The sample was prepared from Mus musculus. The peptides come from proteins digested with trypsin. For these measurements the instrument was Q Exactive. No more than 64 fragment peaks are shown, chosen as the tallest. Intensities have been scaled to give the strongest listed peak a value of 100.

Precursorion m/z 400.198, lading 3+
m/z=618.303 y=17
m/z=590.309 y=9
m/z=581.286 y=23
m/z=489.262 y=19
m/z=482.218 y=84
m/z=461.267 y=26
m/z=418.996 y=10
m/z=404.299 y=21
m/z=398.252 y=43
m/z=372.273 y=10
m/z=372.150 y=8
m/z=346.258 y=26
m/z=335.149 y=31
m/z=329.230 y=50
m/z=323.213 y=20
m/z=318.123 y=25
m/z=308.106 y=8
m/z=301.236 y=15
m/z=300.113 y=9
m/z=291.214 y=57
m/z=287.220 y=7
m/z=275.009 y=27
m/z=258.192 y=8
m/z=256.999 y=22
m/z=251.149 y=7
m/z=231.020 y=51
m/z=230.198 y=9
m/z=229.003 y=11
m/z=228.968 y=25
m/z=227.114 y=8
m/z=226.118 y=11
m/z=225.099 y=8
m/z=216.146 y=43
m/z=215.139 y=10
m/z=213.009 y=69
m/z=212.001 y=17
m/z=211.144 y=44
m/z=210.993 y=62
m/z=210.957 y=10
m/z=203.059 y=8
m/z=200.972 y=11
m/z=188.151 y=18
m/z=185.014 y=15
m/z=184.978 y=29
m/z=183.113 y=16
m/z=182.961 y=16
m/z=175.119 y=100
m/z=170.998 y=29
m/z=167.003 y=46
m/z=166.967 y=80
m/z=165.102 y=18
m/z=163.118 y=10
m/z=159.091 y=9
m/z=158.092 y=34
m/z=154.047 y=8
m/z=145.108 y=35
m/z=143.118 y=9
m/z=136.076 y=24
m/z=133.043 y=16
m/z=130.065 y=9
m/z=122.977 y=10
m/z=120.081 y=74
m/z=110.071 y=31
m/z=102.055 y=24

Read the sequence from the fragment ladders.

For precursor m/z 400.198 and charge 3+: neutral mass 1197.572 Da.

y series, C-terminal residue first, counted from water plus a proton (19.018):
y1 175.119: +156.101 = R
y2 335.149: +160.030 = C(+57.02)
y3 482.218: +147.069 = F
y4 581.286: +99.068 = V
Gap between the last y ion and the whole peptide (MH+): 617.29 = unidentified residues

b series, read from the N-terminus, starting from a proton (1.007):
b1 216.146: +215.139 = A with the terminal +144.10
b2 329.230: +113.084 = L/I
b3 489.262: +160.032 = C(+57.02)
b4 618.303: +129.041 = E

The matching sequence is [iTRAQ4plex]-ALC[Carbamidomethyl]EVFC[Carbamidomethyl]R, which has a calculated mass of 1197.576 Da. The masses do not tell L from I, so that choice is not read from the ladders.

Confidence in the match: 99%
Fragment ions:
  175.119 y1
  335.149 y2
  482.218 y3
  581.286 y4
  216.146 b1
  329.230 b2
  489.262 b3
  618.303 b4
  158.092 y1-NH3
  318.123 y2-NH3
  188.151 a1
  301.236 a2
  461.267 a3
  590.309 a4
  102.055 Imm-E
  120.081 Imm-F
  133.043 Imm-C(cam)
  145.108 tag ion